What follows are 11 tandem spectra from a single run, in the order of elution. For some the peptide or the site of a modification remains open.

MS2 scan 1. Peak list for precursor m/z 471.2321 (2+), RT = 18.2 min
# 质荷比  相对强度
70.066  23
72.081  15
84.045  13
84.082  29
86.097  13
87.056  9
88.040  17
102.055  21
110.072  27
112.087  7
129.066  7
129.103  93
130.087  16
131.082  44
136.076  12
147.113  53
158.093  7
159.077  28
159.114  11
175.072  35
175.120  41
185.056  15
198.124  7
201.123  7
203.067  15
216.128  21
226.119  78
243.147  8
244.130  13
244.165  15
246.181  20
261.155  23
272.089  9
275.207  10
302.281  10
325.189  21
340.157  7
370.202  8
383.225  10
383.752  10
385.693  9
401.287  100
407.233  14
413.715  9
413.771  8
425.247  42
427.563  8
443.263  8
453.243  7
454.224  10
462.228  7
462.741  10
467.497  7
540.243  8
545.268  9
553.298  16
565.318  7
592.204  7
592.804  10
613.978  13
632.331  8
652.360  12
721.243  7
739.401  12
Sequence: DSSVDYKK (prob. 0.99)
Modifications: none; Source protein: Cytochrome c peroxidase, mitochondrial (Esi_0009_0009, D8LTK5); Precursor neutral mass: 940.450 Da; Peptide ends: one end was not made by the enzyme; Order taken from the database: D5-Y6
Assignments:
72.081: V immonium
84.082: K-NH3 immonium
88.040: a1
129.103: y1-H2O
130.087: y1-NH3
136.076: Y immonium
147.113: y1
175.072: a2
185.056: b2-H2O
203.067: b2
272.089: b3-H2O
275.207: y2
370.202: y6(2+)
413.715: y7(2+)
462.228: parent-H2O(2+)
553.298: y4
652.360: y5
739.401: y6

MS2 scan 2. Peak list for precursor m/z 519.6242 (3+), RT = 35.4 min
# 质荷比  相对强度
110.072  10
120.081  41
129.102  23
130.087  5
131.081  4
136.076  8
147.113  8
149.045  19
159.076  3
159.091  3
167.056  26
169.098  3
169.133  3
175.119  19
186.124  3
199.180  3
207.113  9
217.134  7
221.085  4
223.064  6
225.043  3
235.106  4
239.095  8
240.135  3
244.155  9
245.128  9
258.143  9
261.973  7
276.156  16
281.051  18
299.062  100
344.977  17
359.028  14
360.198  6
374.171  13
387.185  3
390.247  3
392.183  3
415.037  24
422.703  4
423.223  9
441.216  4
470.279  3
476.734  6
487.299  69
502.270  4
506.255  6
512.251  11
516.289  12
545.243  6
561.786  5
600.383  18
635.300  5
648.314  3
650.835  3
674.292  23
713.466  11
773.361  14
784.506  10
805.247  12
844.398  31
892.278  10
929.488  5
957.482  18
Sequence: R(me)VC(cam)DEVAIIPSKR (prob. 0.45) or RVC(cam)D(me)EVAIIPSKR (prob. 0.40) or other (prob. 0.15)
Too few site-determining ions to place the modification firmly.
Source protein: 40S ribosomal protein S17 (Esi_0035_0049, D7FYT5); Precursor neutral mass: 1555.851 Da
Assignments, assuming the first:
175.119: y1
244.155: y4(2+)
387.185: b6(2+)
390.247: y3
422.703: b7(2+)
487.299: y4
600.383: y5
674.292: b5
713.466: y6
773.361: b6
784.506: y7
844.398: b7
929.488: a8
957.482: b8

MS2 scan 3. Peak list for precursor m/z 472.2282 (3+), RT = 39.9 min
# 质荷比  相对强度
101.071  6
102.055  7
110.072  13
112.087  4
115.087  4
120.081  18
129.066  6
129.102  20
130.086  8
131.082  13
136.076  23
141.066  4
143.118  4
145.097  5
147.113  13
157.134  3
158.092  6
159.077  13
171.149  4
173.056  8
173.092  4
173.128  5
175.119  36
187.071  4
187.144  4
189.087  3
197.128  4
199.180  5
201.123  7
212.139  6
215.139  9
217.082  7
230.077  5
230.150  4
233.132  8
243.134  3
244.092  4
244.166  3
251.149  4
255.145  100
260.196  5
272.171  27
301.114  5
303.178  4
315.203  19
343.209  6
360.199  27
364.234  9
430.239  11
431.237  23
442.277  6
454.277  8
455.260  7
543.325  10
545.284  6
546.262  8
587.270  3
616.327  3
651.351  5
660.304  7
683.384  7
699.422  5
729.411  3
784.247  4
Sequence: LLHFN(deam)EGGDAGQR (prob. 0.95)
Modifications: deamidation on N5; Source protein: 60S ribosomal protein L7 (Esi_0103_0025, D8LCF0); Precursor neutral mass: 1413.663 Da; Order taken from the database: L1-H3, F4-E6
Assignments:
101.071: Q immonium
102.055: E immonium
110.072: H immonium
112.087: R-NH3 immonium
120.081: F immonium
158.092: y1-NH3
175.119: y1
199.180: a2
230.077: GGD internal
244.092: EGG internal
301.114: GGDA internal
303.178: y2
360.199: y3
364.234: b3
431.237: y4
546.262: y5
660.304: y7

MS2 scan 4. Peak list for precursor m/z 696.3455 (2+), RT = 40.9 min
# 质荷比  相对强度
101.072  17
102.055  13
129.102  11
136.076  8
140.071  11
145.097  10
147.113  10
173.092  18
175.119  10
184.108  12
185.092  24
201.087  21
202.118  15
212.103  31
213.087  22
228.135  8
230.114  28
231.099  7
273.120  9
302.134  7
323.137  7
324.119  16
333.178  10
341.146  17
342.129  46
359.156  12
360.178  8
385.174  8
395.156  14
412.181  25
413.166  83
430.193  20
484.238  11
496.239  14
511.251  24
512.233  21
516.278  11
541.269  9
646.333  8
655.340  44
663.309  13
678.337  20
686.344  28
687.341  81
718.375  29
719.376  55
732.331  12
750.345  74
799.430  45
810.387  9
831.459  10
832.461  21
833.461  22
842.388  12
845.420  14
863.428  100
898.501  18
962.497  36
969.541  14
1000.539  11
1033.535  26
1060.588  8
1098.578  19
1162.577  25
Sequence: QTEAVLSM(ox)RP(ox)ID (prob. 0.70) or other (prob. 0.30)
Precursor neutral mass: 1390.676 Da
Assignments:
101.072: a1
102.055: E immonium
173.092: EA-CO internal
201.087: EA internal
202.118: a2
212.103: b2-H2O
213.087: b2-NH3
230.114: b2
231.099: TE internal
302.134: TEA internal
341.146: b3-H2O
342.129: b3-NH3
359.156: b3
360.178: y3
412.181: b4-H2O
413.166: b4-NH3
430.193: b4
511.251: b5-H2O
512.233: b5-NH3
516.278: y4
663.309: y5
686.344: y6-CH4SO
687.341: parent-H2O(2+)
732.331: y6-H2O
750.345: y6
799.430: y7-CH4SO
845.420: y7-H2O
863.428: y7
898.501: y8-CH4SO
962.497: y8
969.541: y9-CH4SO
1033.535: y9
1098.578: y10-CH4SO
1162.577: y10

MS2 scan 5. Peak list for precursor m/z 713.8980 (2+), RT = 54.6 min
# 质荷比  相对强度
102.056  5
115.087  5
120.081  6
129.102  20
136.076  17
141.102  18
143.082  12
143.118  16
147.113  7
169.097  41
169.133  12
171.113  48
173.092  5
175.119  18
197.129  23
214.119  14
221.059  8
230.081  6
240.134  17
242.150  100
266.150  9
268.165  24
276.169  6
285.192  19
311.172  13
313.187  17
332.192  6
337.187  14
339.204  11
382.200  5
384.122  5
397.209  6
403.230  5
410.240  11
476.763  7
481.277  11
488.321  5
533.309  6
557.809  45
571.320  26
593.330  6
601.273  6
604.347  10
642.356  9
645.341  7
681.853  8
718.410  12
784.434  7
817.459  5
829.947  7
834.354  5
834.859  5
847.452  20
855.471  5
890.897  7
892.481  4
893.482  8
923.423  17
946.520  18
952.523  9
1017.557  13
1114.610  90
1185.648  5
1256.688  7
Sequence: VAAAPAVETEVLTR (prob. 0.99)
Modifications: none; Source protein: transketolase (Esi_0002_0327, D7FQF5); Precursor neutral mass: 1425.781 Da; Peptide ends: one end was not made by the enzyme; Order taken from the database: V1-A2, T9-E10, V11-L12
Assignments:
102.056: E immonium
115.087: AA-CO internal
141.102: AP-CO internal
143.082: AA internal
143.118: a2
169.097: AP internal
171.113: b2
175.119: y1
214.119: AAA internal
240.134: AAP internal
242.150: b3
268.165: PAV internal
276.169: y2
285.192: a4
311.172: AAAP internal
313.187: b4
339.204: APAV internal
397.209: PAVE internal
410.240: b5
481.277: b6
488.321: y4
557.809: y10(2+)
593.330: y11(2+)
718.410: y6
847.452: y7
946.520: y8
1017.557: y9
1114.610: y10
1185.648: y11
1256.688: y12

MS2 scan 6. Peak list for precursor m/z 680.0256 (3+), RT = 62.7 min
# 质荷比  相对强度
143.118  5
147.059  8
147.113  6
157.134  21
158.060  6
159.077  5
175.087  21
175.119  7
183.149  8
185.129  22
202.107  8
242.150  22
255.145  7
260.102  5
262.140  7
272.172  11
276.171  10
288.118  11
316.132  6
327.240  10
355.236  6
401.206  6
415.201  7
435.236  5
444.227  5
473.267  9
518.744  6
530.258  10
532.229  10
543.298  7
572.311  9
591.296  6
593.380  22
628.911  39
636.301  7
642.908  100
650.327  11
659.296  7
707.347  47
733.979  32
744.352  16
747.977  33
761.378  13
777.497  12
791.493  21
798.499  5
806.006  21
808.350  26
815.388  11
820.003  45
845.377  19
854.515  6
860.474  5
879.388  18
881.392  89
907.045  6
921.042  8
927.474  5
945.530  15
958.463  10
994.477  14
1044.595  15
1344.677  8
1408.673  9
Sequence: LAGLFKPAM(ox)VIC(pam)GGSAYPR (prob. 0.90)
Modifications: oxidation on M9 and propionamide on C12; Source protein: Serine hydroxymethyltransferase (SHMT2, D8LFD6); Precursor neutral mass: 2037.055 Da; Order taken from the database: L1-A2, F5-K6, P7-M9, G14-A16
Assignments:
157.134: a2
175.119: y1
185.129: b2
242.150: b3
255.145: y2-NH3
272.172: y2
316.132: PAM(ox) internal
327.240: a4
355.236: b4
415.201: PAM(ox)V internal
435.236: y3
444.227: KPAM(ox) internal
473.267: b9(2+)
650.327: y6
707.347: y7
881.392: y8
927.474: y17(2+)
945.530: b9
994.477: y9
1044.595: b10
1344.677: y13-CH4SO
1408.673: y13

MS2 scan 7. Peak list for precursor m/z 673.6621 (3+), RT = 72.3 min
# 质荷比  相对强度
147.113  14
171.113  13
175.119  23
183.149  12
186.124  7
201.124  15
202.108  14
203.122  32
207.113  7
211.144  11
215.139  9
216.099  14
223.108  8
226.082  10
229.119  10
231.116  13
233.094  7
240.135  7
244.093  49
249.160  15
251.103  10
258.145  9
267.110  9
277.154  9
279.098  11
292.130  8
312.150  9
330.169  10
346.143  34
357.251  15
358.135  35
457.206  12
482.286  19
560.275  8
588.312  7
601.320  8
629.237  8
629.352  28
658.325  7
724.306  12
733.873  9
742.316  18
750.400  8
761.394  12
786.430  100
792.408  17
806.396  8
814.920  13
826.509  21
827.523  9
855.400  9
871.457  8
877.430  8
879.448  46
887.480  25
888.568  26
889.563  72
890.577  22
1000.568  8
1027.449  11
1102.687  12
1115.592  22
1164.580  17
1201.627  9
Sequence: EHAM(ox)GSILN(deam)GISYFGLHR (prob. 0.90)
Modifications: oxidation on M4 and deamidation on N9; Source protein: transketolase (Esi_0002_0327, D7FQF5); Precursor neutral mass: 2017.964 Da; Order taken from the database: E1-H2, A3-S6, N9-G10, G15-H17
Assignments:
175.119: y1
240.135: GSI-H2O internal
258.145: GSI internal
267.110: b2
482.286: y4
629.237: b6
629.352: y5
724.306: b7-H2O
742.316: b7
792.408: y6
855.400: b8
879.448: y7
1027.449: b10
1164.580: y10

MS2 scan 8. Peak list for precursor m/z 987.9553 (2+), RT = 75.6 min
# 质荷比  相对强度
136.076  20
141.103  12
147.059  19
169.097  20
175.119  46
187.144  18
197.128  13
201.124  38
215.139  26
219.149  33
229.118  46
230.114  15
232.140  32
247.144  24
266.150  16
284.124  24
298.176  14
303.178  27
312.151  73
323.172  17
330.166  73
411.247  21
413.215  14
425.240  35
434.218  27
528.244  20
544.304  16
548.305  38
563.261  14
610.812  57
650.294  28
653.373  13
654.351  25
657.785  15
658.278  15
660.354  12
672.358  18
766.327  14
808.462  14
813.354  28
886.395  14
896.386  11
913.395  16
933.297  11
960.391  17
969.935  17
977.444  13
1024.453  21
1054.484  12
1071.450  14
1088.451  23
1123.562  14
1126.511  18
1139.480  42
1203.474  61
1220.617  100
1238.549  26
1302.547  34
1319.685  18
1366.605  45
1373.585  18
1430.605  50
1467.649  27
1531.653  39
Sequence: DLTLTGAVDQM(ox)YSEMAGR isolated at M+1 (prob. 0.99)
Modifications: oxidation on M11; Source protein: Ribosomal protein L18 (Esi_0321_0011, D8LL36); Precursor neutral mass: 1973.896 Da (M+1 peak); Order taken from the database: D1-L2
Assignments:
136.076: Y immonium
175.119: y1
187.144: LT-CO internal
197.128: LT-H2O internal
201.124: a2
215.139: LT internal
229.118: b2
230.114: TGA internal
232.140: y2
303.178: y3
330.166: b3
425.240: b4-H2O
434.218: y4
544.304: b5
563.261: y5
650.294: y6
654.351: b7-H2O
672.358: b7
766.327: y14(2+)
813.354: y7
960.391: y8
1024.453: y9-CH4SO
1088.451: y9
1139.480: y10-CH4SO
1203.474: y10
1238.549: y11-CH4SO
1302.547: y11
1366.605: y13-CH4SO
1373.585: y12
1430.605: y13
1467.649: y14-CH4SO
1531.653: y14

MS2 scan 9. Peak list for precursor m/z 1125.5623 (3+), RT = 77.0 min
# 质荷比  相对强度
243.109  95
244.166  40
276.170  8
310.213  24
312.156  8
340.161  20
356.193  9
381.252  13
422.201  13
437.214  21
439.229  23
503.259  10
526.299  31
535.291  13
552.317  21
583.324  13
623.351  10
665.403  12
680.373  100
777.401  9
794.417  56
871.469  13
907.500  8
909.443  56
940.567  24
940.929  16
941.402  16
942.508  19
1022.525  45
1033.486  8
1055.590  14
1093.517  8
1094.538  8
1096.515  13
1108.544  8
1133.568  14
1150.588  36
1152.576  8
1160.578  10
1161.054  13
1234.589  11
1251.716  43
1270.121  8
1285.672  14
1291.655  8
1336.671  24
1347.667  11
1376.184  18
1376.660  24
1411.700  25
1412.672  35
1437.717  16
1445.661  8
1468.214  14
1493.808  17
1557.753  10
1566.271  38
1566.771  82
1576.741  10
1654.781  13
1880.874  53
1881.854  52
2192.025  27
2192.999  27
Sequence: NQPVIAGNLFKPVDPEGC(cam)TWQIDNPGPGQPK isolated at M+1 (prob. 0.99)
Modifications: carbamidomethylation on C18; Source protein: CS domain-containing protein (Esi_0000_0477, D8LBI6); Precursor neutral mass: 3373.665 Da (M+1 peak); Order taken from the database: N1-Q2, P12-D14, P15-E16, G17-C18, D23-N24, P27-Q29, P30-K31
Assignments:
243.109: b2
244.166: y2
276.170: FK internal
310.213: PVI internal
312.156: PVD internal
340.161: b3
356.193: IAGN internal
381.252: PVIA internal
422.201: b4-NH3
437.214: PGPGQ internal
439.229: b4
503.259: y10-NH3(2+)
526.299: y5
535.291: b5-NH3
552.317: b5
583.324: y6
623.351: b6
680.373: b7
777.401: b8-NH3
794.417: b8
907.500: b9
909.443: y9
940.929: y17(2+)
1022.525: y10
1096.515: y20(2+)
1133.568: y11-NH3
1150.588: y11
1160.578: y21(2+)
1336.671: y12
1347.667: b24(2+)
1376.184: y25(2+)
1411.700: y26(2+)
1437.717: y13
1468.214: y27(2+)
1493.808: b14
1557.753: y29-NH3(2+)
1566.271: y29(2+)
1566.771: y29(2+) iso1
1654.781: y15
1880.874: y17
2192.025: y20

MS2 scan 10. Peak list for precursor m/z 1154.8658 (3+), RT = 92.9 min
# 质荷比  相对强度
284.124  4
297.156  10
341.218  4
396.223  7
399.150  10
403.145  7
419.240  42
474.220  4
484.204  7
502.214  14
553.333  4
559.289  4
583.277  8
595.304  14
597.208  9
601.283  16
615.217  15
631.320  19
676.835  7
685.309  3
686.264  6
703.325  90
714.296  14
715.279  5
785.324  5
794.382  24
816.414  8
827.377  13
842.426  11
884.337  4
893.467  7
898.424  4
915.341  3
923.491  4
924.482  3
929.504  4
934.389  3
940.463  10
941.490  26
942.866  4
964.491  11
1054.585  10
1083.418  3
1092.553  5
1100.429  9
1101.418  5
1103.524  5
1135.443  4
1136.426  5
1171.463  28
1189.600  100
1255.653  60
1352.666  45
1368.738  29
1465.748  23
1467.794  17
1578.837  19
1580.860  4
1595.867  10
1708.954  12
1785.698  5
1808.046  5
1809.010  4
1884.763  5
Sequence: W(kyn)NYDGSSTGQAPGEDSEVIIYPQAVYPDPFR (prob. 0.35) or other (prob. 0.65)
Precursor neutral mass: 3461.576 Da
Assignments:
284.124: PGE internal
297.156: QAP internal
396.223: PQAV internal
399.150: PGED internal
419.240: y3
559.289: PQAVY internal
595.304: y10(2+)
631.320: y5
676.835: y11(2+)
794.382: y6
915.341: b8
964.491: y8
1092.553: y9
1100.429: b10
1171.463: b11
1189.600: y10
1352.666: y11
1465.748: y12
1578.837: y13
1785.698: b17
1884.763: b18

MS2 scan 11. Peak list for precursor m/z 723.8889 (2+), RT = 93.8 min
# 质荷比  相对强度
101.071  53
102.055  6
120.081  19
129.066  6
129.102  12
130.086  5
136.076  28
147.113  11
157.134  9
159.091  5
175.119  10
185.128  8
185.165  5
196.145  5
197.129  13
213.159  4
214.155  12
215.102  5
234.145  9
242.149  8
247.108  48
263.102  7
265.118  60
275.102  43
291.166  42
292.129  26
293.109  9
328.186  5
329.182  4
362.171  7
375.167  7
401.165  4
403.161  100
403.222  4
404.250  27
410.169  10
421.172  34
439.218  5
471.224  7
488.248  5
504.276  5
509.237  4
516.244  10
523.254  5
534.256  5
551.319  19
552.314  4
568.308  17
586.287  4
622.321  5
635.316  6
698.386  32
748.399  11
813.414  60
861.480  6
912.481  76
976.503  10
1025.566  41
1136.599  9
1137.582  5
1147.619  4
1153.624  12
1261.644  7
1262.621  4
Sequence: LADGLDIIMSLER isolated at M+1 (prob. 0.85) or other (prob. 0.15)
Modifications: none; Source protein: PCI domain-containing protein (Esi_0013_0142, D8LEC4); Precursor neutral mass: 1445.763 Da (M+1 peak); Order taken from the database: L1-A2, D3-L5, S10-E12
Assignments:
102.055: E immonium
157.134: a2
175.119: y1
185.128: b2
504.276: y4
622.321: y11-H2O(2+)
635.316: y5
748.399: y6
861.480: y7
976.503: y8
1261.644: y11

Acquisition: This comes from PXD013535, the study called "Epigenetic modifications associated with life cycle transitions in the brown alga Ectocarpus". The sample derives from Ectocarpus siliculosus. The sample: strain: Ec32; material: histones from isolated nuclei; extract: acid-extracted histones, SDS-PAGE gel band, protease digest. enzyme=trypsin. The instrument was Q Exactive HF-X, and the fragmentation method was HCD.